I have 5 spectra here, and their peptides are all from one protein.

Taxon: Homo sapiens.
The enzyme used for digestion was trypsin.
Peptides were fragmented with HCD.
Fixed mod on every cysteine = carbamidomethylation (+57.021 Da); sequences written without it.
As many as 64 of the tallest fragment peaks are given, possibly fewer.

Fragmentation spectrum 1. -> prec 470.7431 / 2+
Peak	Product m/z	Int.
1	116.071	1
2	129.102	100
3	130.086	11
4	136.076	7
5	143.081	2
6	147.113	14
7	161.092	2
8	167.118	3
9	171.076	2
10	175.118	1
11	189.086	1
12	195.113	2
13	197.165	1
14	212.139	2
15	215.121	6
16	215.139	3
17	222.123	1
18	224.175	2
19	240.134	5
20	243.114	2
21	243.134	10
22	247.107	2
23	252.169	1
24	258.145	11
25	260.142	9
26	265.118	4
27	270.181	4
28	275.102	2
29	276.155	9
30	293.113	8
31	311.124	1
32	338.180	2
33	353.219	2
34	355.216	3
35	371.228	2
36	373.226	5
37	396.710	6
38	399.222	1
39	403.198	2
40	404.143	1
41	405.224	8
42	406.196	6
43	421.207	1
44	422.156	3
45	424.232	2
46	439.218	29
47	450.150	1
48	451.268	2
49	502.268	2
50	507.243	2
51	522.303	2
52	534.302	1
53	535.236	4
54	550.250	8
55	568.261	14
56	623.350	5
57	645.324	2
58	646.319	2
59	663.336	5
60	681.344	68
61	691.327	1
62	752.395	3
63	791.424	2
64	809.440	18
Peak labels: 147.113 y1 | 276.155 y2 | 439.218 y3 | 568.261 y4 | 681.344 y5 | 809.440 y6 | 405.224 y6++ | 260.142 b2 | 373.226 b3 | 502.268 b4 | 129.102 y1-H2O | 130.086 y1-NH3 | 258.145 y2-H2O | 421.207 y3-H2O | 550.250 y4-H2O | 663.336 y5-H2O | 791.424 y6-H2O | 396.710 y6-NH3++ | 243.114 b2-NH3 | 355.216 b3-H2O | 215.139 internal-LE-CO | 243.134 internal-LE | 265.118 internal-EY-CO | 275.102 internal-EY-H2O | 293.113 internal-EY | 353.219 internal-KLE-H2O | 371.228 internal-KLE | 404.143 internal-EYE-H2O | 406.196 internal-LEY | 422.156 internal-EYE | 535.236 internal-LEYE | 136.076 Y immonium
Match: MKLEYEK (confidence 99%)

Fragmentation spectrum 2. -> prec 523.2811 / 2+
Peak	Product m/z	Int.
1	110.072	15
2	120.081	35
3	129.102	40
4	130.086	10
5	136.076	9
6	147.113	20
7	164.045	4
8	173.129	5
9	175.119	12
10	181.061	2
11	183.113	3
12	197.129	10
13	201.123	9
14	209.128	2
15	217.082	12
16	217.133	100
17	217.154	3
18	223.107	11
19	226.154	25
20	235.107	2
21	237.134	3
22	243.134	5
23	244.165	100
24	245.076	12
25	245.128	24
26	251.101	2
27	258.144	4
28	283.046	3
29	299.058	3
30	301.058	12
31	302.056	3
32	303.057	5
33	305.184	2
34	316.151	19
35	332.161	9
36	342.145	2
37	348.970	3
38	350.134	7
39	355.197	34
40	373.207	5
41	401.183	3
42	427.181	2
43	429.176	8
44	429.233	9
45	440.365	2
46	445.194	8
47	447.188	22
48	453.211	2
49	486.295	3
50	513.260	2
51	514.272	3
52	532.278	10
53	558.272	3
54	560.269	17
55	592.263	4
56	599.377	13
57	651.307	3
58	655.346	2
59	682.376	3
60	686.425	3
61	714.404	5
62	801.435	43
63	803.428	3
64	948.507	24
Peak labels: 147.113 y1 | 244.165 y2 | 373.207 y3 | 486.295 y4 | 599.377 y5 | 714.404 y6 | 801.435 y7 | 948.507 y8 | 245.128 b2 | 332.161 b3 | 447.188 b4 | 560.269 b5 | 129.102 y1-H2O | 130.086 y1-NH3 | 226.154 y2-H2O | 355.197 y3-H2O | 429.176 b4-H2O | 655.346 b6-H2O | 217.133 a2 | 532.278 a5 | 514.272 prec-H2O++ | 235.107 internal-FS | 243.134 internal-IE | 316.151 internal-SDI | 350.134 internal-FSD | 429.233 internal-SDII | 120.081 F immonium
Match: PFSDIIEPK (confidence 99%)

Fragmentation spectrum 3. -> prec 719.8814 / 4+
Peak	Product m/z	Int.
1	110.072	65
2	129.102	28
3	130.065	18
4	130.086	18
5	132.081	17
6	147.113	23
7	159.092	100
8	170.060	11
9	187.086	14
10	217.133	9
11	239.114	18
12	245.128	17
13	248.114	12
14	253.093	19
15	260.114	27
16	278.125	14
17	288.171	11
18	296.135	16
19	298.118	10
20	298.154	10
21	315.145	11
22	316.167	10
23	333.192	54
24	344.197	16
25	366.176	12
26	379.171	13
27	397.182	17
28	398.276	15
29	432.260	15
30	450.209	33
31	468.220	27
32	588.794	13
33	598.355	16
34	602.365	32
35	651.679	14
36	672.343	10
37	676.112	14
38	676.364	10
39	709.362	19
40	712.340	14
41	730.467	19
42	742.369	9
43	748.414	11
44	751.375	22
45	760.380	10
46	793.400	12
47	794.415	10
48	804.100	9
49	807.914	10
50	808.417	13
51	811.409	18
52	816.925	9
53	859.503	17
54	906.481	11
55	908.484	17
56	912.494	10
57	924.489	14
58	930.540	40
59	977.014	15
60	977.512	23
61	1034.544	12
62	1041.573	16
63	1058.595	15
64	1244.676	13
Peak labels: 147.113 y1 | 333.192 y2 | 432.260 y3 | 602.365 y5 | 730.467 y6 | 859.503 y7 | 930.540 y8 | 1058.595 y9 | 1244.676 y10 | 908.484 y15++ | 977.014 y16++ | 651.679 y16+++ | 296.135 b3 | 397.182 b4 | 468.220 b5 | 712.340 b7 | 811.409 b8 | 924.489 b9 | 588.794 b11++ | 760.380 b14++ | 816.925 b15++ | 129.102 y1-H2O | 130.086 y1-NH3 | 316.167 y2-NH3 | 1041.573 y9-NH3 | 278.125 b3-H2O | 379.171 b4-H2O | 450.209 b5-H2O | 793.400 b8-H2O | 906.481 b9-H2O | 751.375 b14-H2O++ | 807.914 b15-H2O++ | 217.133 internal-PF-CO | 239.114 internal-HT | 245.128 internal-PF | 253.093 internal-HD | 315.145 internal-WQ | 344.197 internal-PFV | 366.176 internal-IHD | 398.276 internal-KGLV | 709.362 internal-PFVIHD | 110.072 H immonium | 159.092 W immonium | 808.417 b15-H2O++ iso1 | 977.512 y16++ iso1
Match: ASHTAPFVIHDIETLWQAEKGLVWK (confidence 99%)

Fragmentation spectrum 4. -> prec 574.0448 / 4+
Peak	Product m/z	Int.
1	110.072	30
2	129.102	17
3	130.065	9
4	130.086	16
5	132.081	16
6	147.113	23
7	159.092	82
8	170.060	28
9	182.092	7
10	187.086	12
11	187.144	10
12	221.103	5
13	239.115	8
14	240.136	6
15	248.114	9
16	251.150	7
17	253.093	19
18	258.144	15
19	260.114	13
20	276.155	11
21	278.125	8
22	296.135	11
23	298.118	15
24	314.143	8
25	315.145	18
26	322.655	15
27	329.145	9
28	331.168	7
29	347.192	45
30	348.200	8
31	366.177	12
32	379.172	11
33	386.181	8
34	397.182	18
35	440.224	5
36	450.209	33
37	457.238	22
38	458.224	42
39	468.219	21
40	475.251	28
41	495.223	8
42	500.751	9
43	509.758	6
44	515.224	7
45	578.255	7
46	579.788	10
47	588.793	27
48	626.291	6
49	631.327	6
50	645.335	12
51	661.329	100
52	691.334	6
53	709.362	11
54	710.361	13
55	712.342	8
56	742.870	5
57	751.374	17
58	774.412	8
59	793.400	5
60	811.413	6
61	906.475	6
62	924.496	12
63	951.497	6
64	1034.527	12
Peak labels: 147.113 y1 | 276.155 y2 | 347.192 y3 | 475.251 y4 | 661.329 y5 | 331.168 y5++ | 774.412 y6 | 296.135 b3 | 397.182 b4 | 468.219 b5 | 712.342 b7 | 811.413 b8 | 924.496 b9 | 588.793 b11++ | 645.335 b12++ | 129.102 y1-H2O | 130.086 y1-NH3 | 258.144 y2-H2O | 457.238 y4-H2O | 458.224 y4-NH3 | 322.655 y5-NH3++ | 278.125 b3-H2O | 379.172 b4-H2O | 450.209 b5-H2O | 793.400 b8-H2O | 906.475 b9-H2O | 579.788 b11-H2O++ | 751.374 b14-H2O++ | 440.224 a5 | 221.103 internal-HT-H2O | 239.115 internal-HT | 251.150 internal-IH | 253.093 internal-HD | 315.145 internal-WQ | 329.145 internal-QAE | 366.177 internal-IHD | 386.181 internal-WQA | 495.223 internal-HDIE | 515.224 internal-WQAE | 709.362 internal-PFVIHD | 110.072 H immonium | 159.092 W immonium
Match: ASHTAPFVIHDIETLWQAEK (confidence 99%)

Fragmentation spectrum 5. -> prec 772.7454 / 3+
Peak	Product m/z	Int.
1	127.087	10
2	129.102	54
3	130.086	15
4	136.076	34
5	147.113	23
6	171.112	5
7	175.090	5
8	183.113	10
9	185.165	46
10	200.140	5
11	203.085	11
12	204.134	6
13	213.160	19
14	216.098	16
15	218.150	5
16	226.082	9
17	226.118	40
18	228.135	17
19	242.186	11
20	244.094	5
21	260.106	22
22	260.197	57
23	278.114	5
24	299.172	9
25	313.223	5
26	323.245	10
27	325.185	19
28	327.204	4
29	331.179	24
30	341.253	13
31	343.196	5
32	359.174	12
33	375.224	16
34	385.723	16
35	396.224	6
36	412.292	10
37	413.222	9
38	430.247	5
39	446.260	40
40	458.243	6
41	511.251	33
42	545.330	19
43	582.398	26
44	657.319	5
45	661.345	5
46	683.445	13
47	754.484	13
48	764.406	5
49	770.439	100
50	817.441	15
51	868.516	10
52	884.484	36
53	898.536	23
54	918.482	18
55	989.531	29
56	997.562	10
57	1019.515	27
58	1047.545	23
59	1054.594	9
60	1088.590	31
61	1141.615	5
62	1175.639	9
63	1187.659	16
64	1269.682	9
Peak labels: 147.113 y1 | 260.197 y2 | 375.224 y3 | 446.260 y4 | 545.330 y5 | 770.439 y7 | 385.723 y7++ | 884.484 y8 | 1047.545 y9 | 242.186 b2 | 341.253 b3 | 412.292 b4 | 582.398 b6 | 683.445 b7 | 754.484 b8 | 868.516 b9 | 997.562 b10 | 1054.594 b11 | 1141.615 b12 | 1269.682 b13 | 129.102 y1-H2O | 130.086 y1-NH3 | 323.245 b3-H2O | 171.112 internal-VA | 185.165 internal-LV-CO | 200.140 internal-QV-CO | 213.160 internal-LV | 216.098 internal-SQ | 226.082 internal-NE-H2O | 226.118 internal-PQ | 228.135 internal-QV | 244.094 internal-NE | 278.114 internal-YN | 299.172 internal-QVA | 325.185 internal-PQV | 343.196 internal-AGLT | 396.224 internal-PQVA | 511.251 internal-PQVAD | 136.076 Y immonium
Match: KLVAGLTANEGSQYNPQVADLK (confidence 99%)

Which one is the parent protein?
Peroxisome proliferator-activated receptor delta (PPARD, Q03181).

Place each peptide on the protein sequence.
MKLEYEK (104-110), KLVAGLTANEGSQYNPQVADLK (155-176), ASHTAPFVIHDIETLWQAEK (205-224), ASHTAPFVIHDIETLWQAEKGLVWK (205-229), PFSDIIEPK (323-331).

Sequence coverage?
The peptides include 63 of the 441 residues of the protein (14%).